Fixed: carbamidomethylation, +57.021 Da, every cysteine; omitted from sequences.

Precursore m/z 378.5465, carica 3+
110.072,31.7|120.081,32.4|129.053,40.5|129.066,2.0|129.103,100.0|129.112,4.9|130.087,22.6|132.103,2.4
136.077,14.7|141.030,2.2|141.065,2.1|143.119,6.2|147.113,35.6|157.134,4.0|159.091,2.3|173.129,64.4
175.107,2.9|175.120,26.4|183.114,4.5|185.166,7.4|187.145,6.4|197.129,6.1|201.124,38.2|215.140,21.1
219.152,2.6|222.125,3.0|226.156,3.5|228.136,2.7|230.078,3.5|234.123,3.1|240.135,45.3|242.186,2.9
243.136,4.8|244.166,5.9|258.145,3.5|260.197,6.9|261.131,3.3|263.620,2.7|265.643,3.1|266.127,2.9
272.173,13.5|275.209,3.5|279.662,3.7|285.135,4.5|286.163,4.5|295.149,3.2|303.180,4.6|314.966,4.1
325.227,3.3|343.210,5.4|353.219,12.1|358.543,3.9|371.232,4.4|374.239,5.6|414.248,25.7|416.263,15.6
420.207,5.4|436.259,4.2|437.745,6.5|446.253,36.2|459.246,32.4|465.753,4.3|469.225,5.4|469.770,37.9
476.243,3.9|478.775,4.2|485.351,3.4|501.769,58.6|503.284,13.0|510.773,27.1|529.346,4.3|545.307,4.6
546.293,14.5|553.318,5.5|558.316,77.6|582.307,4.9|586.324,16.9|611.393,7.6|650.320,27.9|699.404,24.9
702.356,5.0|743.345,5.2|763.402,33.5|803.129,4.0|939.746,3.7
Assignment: LEKIM[+15.9949]ENLK
How sure: 0.99
Mods: oxidation on M5; Chemical formula: C49H88N12O16S; Monoisotopic mass: 1132.6162 Da; Matched intensity: 39%; Species: Homo sapiens; Precursor neutral mass: 1132.618 Da
Explained peaks:
- 129.103: y1-H2O+
- 130.087: y1-NH3+
- 147.113: y1+
- 215.140: a2+
- 242.186: y2-H2O+
- 243.136: b2+
- 260.197: y2+
- 353.219: b3-H2O+
- 371.232: b3+
- 374.239: y3+
- 437.745: y7-NH3++
- 446.253: y7++
- 478.775: y8-CH4SO++
- 501.769: y8-H2O++
- 503.284: y4+
- 510.773: y8++
- 586.324: y5-CH4SO+
- 650.320: y5+
- 699.404: y6-CH4SO+
- 763.402: y6+

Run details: The material is from Homo sapiens. The digestion used trypsin. Fragmentation = HCD.